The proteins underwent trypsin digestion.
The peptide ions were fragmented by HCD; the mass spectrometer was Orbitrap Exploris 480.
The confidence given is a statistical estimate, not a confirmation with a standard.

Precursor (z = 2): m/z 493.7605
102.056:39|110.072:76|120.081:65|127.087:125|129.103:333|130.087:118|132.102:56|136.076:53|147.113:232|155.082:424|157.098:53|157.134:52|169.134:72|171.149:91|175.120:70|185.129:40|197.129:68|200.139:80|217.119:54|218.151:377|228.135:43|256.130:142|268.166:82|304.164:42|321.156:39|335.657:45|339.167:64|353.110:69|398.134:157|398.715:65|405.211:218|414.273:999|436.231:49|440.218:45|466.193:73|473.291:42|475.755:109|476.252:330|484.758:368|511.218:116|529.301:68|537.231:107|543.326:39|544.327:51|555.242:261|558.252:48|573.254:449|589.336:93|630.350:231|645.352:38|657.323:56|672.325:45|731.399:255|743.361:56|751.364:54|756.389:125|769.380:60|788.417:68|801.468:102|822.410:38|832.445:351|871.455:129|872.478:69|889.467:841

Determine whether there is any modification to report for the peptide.
Negative.

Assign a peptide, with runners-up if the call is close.
1) PGTTTDPVAK: 90%

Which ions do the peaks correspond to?
y1 147.113, y2 218.151, y4 414.273, y5 529.301, y6 630.350, y7 731.399, y8 832.445, y9 889.467, b2 155.082, b3 256.130, b6 573.254, b8 769.380, y1-H2O 129.103, y1-NH3 130.087, y2-H2O 200.139, y9-H2O 871.455, y9-H2O^2 436.231, b4-H2O 339.167, b5-H2O 440.218, b6-H2O 555.242, b8-H2O 751.364, b9-H2O 822.410, a2 127.087, a3 228.135, prec-H2O^2 484.758, internal-PV-CO 169.134, internal-PV 197.129, internal-PVA 268.166

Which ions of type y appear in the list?
y1, y2, y4, y5, y6, y7, y8 and y9.